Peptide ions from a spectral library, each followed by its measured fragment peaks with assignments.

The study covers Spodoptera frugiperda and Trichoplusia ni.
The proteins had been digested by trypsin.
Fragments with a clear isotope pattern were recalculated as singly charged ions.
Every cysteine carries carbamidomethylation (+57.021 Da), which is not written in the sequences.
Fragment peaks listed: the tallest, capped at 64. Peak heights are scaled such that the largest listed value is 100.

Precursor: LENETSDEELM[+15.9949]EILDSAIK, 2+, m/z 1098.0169
mz=120.081, rel=14; mz=129.103, rel=21, ann=y1-H2O; mz=130.087, rel=21, ann=y1-NH3; mz=136.076, rel=12; mz=147.113, rel=46, ann=y1; mz=197.129, rel=9;
mz=199.071, rel=9; mz=213.087, rel=11; mz=215.139, rel=67, ann=a2; mz=216.098, rel=29, ann=internal EN-CO; mz=226.082, rel=57, ann=internal EN-H2O; mz=243.134, rel=96, ann=b2;
mz=244.093, rel=100, ann=internal EN; mz=245.077, rel=8, ann=internal DE; mz=256.093, rel=11, ann=internal DSA-H2O; mz=260.197, rel=39, ann=y2; mz=274.101, rel=11, ann=internal DSA; mz=277.086, rel=15, ann=internal M[+15.9949]E;
mz=282.106, rel=9; mz=327.129, rel=32, ann=internal NET-H2O; mz=328.115, rel=10; mz=331.234, rel=24, ann=y3; mz=338.099, rel=11; mz=345.141, rel=34, ann=internal NET;
mz=355.125, rel=15, ann=internal ENE-H2O; mz=356.108, rel=9; mz=357.178, rel=65, ann=b3; mz=369.178, rel=10; mz=373.135, rel=12, ann=internal ENE; mz=387.188, rel=18, ann=internal LDSA;
mz=390.168, rel=26, ann=internal ELM[+15.9949]; mz=418.267, rel=90, ann=y4; mz=439.146, rel=16; mz=441.144, rel=8; mz=441.200, rel=13; mz=456.172, rel=11;
mz=457.159, rel=8; mz=458.225, rel=17, ann=a4; mz=469.194, rel=11, ann=b4-NH3; mz=486.218, rel=26, ann=b4; mz=500.273, rel=9; mz=501.200, rel=13;
mz=503.255, rel=8, ann=internal LM[+15.9949]EI; mz=533.294, rel=69, ann=y5; mz=552.232, rel=8; mz=587.266, rel=9, ann=b5; mz=646.377, rel=86, ann=y6; mz=759.461, rel=39, ann=y7;
mz=888.506, rel=40, ann=y8; mz=971.543, rel=40, ann=y9-CH4SO; mz=1035.541, rel=34, ann=y9; mz=1084.627, rel=36, ann=y10-CH4SO; mz=1148.627, rel=29, ann=y10; mz=1213.671, rel=26, ann=y11-CH4SO;
mz=1277.664, rel=11, ann=y11; mz=1342.711, rel=21, ann=y12-CH4SO; mz=1406.718, rel=8, ann=y12; mz=1407.710, rel=8, ann=y12 isotope; mz=1457.736, rel=25, ann=y13-CH4SO; mz=1521.741, rel=17, ann=y13;
mz=1544.771, rel=39, ann=y14-CH4SO; mz=1608.772, rel=22, ann=y14; mz=1645.814, rel=24, ann=y15-CH4SO; mz=1710.830, rel=8
Confidence: 99%

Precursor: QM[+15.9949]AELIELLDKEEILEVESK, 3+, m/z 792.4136
mz=110.072, rel=31; mz=120.081, rel=65; mz=129.102, rel=100, ann=y1-H2O; mz=130.086, rel=28, ann=y1-NH3; mz=136.076, rel=31; mz=147.113, rel=53, ann=y1;
mz=167.082, rel=33; mz=169.097, rel=12; mz=175.119, rel=32; mz=184.109, rel=12; mz=187.071, rel=14; mz=187.108, rel=12;
mz=195.076, rel=56; mz=199.181, rel=27; mz=201.087, rel=39; mz=201.124, rel=50; mz=213.088, rel=11; mz=215.104, rel=23;
mz=215.139, rel=31; mz=216.135, rel=14, ann=y2-H2O; mz=227.176, rel=20; mz=229.117, rel=29; mz=234.145, rel=74, ann=y2; mz=243.134, rel=49;
mz=244.092, rel=13; mz=244.129, rel=19; mz=246.156, rel=64; mz=259.073, rel=64, ann=b2-NH3; mz=273.171, rel=14; mz=314.170, rel=25, ann=internal AEL;
mz=330.111, rel=59, ann=b3-NH3; mz=339.167, rel=12; mz=342.203, rel=11, ann=internal LLD; mz=345.177, rel=31, ann=y3-H2O; mz=356.218, rel=26, ann=internal ELI; mz=357.177, rel=11;
mz=363.187, rel=23, ann=y3; mz=387.152, rel=19; mz=459.153, rel=45, ann=b4-NH3; mz=462.255, rel=25, ann=y4; mz=571.262, rel=12, ann=b5-H2O; mz=572.240, rel=16, ann=b5-NH3;
mz=591.294, rel=16, ann=y5; mz=602.326, rel=17, ann=y10^2+; mz=609.301, rel=16; mz=672.328, rel=15; mz=673.319, rel=13; mz=704.380, rel=24, ann=y6;
mz=749.381, rel=12; mz=785.413, rel=32; mz=795.361, rel=31; mz=813.381, rel=26, ann=b7-H2O; mz=836.373, rel=12; mz=914.452, rel=13;
mz=924.407, rel=16; mz=926.462, rel=20, ann=b8-H2O; mz=935.436, rel=15; mz=946.508, rel=18, ann=y8; mz=970.515, rel=13; mz=1028.499, rel=68;
mz=1075.557, rel=34, ann=y9; mz=1137.657, rel=12; mz=1256.613, rel=24; mz=1318.674, rel=31, ann=y11
Confidence: 99%

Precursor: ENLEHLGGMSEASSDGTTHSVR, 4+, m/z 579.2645
mz=110.071, rel=37, ann=imm. H; mz=113.071, rel=7; mz=129.066, rel=7; mz=129.102, rel=11; mz=130.086, rel=7; mz=131.081, rel=10, ann=internal AS-CO;
mz=147.076, rel=9, ann=internal SS-CO; mz=147.113, rel=14; mz=157.060, rel=10, ann=internal SS-H2O; mz=159.076, rel=12, ann=internal AS; mz=171.076, rel=8; mz=171.149, rel=43;
mz=175.071, rel=8, ann=internal SS; mz=175.119, rel=24, ann=y1; mz=183.149, rel=33; mz=189.086, rel=23, ann=internal SE-CO; mz=199.071, rel=17, ann=internal SE-H2O; mz=199.144, rel=14;
mz=211.144, rel=24; mz=217.081, rel=32, ann=internal SE; mz=226.082, rel=13, ann=b2-H2O; mz=228.134, rel=14, ann=internal NL; mz=244.092, rel=8, ann=b2; mz=249.642, rel=10, ann=y4^2+;
mz=251.150, rel=7, ann=internal HL; mz=267.108, rel=7, ann=internal EH; mz=270.108, rel=7, ann=internal SEA-H2O; mz=274.187, rel=8, ann=y2; mz=288.119, rel=7, ann=internal SEA; mz=341.145, rel=11;
mz=361.220, rel=33, ann=y3; mz=376.226, rel=7; mz=379.198, rel=32, ann=y7^2+; mz=472.289, rel=9; mz=481.295, rel=100; mz=498.278, rel=31, ann=y4;
mz=501.302, rel=10; mz=577.269, rel=11; mz=599.325, rel=36, ann=y5; mz=605.265, rel=30, ann=b5-H2O; mz=623.275, rel=7, ann=b5; mz=638.360, rel=16;
mz=700.373, rel=16, ann=y6; mz=718.347, rel=16, ann=b6-H2O; mz=739.384, rel=9, ann=y7-H2O; mz=751.444, rel=31; mz=757.394, rel=40, ann=y7; mz=775.370, rel=14, ann=b7-H2O;
mz=832.389, rel=50, ann=b8-H2O; mz=850.403, rel=8, ann=b8; mz=864.528, rel=8; mz=872.419, rel=47, ann=y8; mz=941.440, rel=17, ann=y9-H2O; mz=959.451, rel=50, ann=y9;
mz=961.584, rel=36; mz=963.430, rel=13, ann=b9-H2O; mz=1010.457, rel=11; mz=1028.475, rel=18, ann=y10-H2O; mz=1032.453, rel=13; mz=1046.484, rel=59, ann=y10;
mz=1050.463, rel=9, ann=b10-H2O; mz=1099.508, rel=12, ann=y11-H2O; mz=1117.521, rel=35, ann=y11; mz=1228.551, rel=8, ann=y12-H2O
Confidence: 99%

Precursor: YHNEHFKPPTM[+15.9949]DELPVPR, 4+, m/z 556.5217
mz=110.072, rel=21, ann=imm. H; mz=115.087, rel=3; mz=120.081, rel=10, ann=imm. F; mz=129.102, rel=12; mz=130.086, rel=5; mz=136.076, rel=22, ann=imm. Y;
mz=140.082, rel=3; mz=147.113, rel=9; mz=158.092, rel=3, ann=y1-NH3; mz=166.061, rel=5; mz=169.134, rel=12, ann=internal PV-CO; mz=175.119, rel=17, ann=y1;
mz=197.128, rel=9, ann=internal PV; mz=199.071, rel=3; mz=212.139, rel=5; mz=215.139, rel=5, ann=internal EL-CO; mz=234.650, rel=13, ann=y4^2+; mz=243.134, rel=7, ann=internal EL;
mz=245.077, rel=4, ann=internal DE; mz=255.145, rel=27, ann=y2-NH3; mz=257.140, rel=5, ann=internal HF-CO; mz=272.172, rel=34, ann=y2; mz=273.135, rel=6, ann=a2; mz=278.150, rel=5, ann=internal PPT-H2O;
mz=284.103, rel=7; mz=285.135, rel=4, ann=internal HF; mz=296.159, rel=3, ann=internal PPT; mz=301.129, rel=25, ann=b2; mz=312.156, rel=3; mz=371.240, rel=6, ann=y3;
mz=381.151, rel=5, ann=internal HNE; mz=415.172, rel=5, ann=b3; mz=468.293, rel=100, ann=y4; mz=494.225, rel=6; mz=544.212, rel=5, ann=b4; mz=558.221, rel=7, ann=internal PPTM[+15.9949]D;
mz=581.377, rel=13, ann=y5; mz=617.284, rel=3; mz=623.264, rel=3; mz=653.279, rel=9, ann=a5; mz=681.273, rel=11, ann=b5; mz=687.260, rel=3, ann=internal PPTM[+15.9949]DE;
mz=710.420, rel=3, ann=y6; mz=782.452, rel=5; mz=800.343, rel=5, ann=a6; mz=825.450, rel=4, ann=y7; mz=828.339, rel=6, ann=b6; mz=853.492, rel=6;
mz=955.436, rel=3; mz=956.434, rel=4, ann=b7; mz=966.580, rel=3; mz=974.465, rel=3; mz=1053.489, rel=3, ann=b8; mz=1112.675, rel=34;
mz=1251.586, rel=3, ann=b10; mz=1286.591, rel=4; mz=1316.615, rel=4; mz=1334.625, rel=8, ann=b11-CH4SO; mz=1350.595, rel=5; mz=1398.625, rel=5, ann=b11;
mz=1415.634, rel=3; mz=1449.652, rel=11, ann=b12-CH4SO; mz=1513.652, rel=15, ann=b12; mz=1642.691, rel=3, ann=b13
Confidence: 99%